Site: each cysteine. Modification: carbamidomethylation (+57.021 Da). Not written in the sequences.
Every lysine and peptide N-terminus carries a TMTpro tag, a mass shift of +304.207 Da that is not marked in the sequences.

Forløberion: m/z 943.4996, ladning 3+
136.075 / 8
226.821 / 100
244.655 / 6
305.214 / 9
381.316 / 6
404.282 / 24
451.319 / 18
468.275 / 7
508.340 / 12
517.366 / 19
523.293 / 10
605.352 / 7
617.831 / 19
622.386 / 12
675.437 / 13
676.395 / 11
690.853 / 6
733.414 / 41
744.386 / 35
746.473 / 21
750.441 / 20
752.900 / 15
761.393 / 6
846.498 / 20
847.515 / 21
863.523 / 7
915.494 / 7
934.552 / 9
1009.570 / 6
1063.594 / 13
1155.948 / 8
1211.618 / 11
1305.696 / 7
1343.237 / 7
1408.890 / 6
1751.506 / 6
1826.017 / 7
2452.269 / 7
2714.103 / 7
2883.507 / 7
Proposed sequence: no confident match
Neutral mass: 2827.477 Da

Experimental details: Proteolysis was carried out with trypsin. The peptides were measured on Orbitrap Fusion Lumos.